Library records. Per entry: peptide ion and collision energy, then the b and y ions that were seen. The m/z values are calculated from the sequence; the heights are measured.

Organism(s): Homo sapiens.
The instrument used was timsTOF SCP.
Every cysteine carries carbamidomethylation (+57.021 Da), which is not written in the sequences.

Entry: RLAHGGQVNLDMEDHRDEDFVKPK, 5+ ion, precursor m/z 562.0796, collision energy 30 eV
239.65(35) [b4++] / 244.17(40) [y2] / 268.16(35) [b5++] / 296.67(47) [b6++] / 341.23(35) [b3] / 360.70(82) [b7++] /
372.26(35) [y3] / 410.23(64) [b8++] / 467.25(96) [b9++] / 471.33(14) [y4] / 478.29(38) [b4] / 523.80(78) [b10++] /
535.31(25) [b5] / 567.30(46) [y9++] / 581.31(100) [b11++] / 592.33(27) [b6] / 618.40(30) [y5] / 635.83(35) [y10++] /
693.34(41) [y11++] / 711.35(31) [b13++] / 720.39(48) [b7] / 733.42(44) [y6] / 757.87(49) [y12++] / 819.46(21) [b8] /
823.39(56) [y13++] / 880.90(37) [y14++] / 933.50(16) [b9] / 1044.00(32) [y17++]

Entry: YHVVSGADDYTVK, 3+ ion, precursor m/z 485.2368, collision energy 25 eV
246.18(50) [y2] / 293.65(73) [b5++] / 301.13(59) [b2] / 347.23(91) [y3] / 400.20(91) [b3] / 499.27(50) [b4] /
510.29(100) [y4] / 586.30(83) [b5] / 625.32(91) [y5] / 643.32(44) [b6] / 714.36(38) [b7] / 740.35(54) [y6] /
811.38(41) [y7] / 829.38(27) [b8] / 868.40(84) [y8]

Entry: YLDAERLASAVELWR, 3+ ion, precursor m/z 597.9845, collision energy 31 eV
277.15(39) [b2] / 392.18(91) [b3] / 431.23(51) [b7++] / 466.75(64) [b8++] / 474.28(43) [y3] / 603.32(77) [y4] /
665.37(75) [y11++] / 700.89(57) [y12++] / 702.39(27) [y5] / 758.40(100) [y13++] / 773.43(49) [y6] / 814.94(87) [y14++] /
860.46(47) [y7] / 861.45(38) [b7] / 931.50(13) [y8] / 932.48(43) [b8] / 1090.55(27) [b10]

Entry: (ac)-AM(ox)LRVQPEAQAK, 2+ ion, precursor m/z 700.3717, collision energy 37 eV
261.09(100) [b2] / 346.21(47) [y3] / 417.25(93) [y4] / 530.28(25) [b4] / 643.34(75) [y6] / 757.40(42) [b6] /
771.40(68) [y7] / 983.50(23) [b8] / 1054.54(64) [b9] / 1182.59(40) [b10]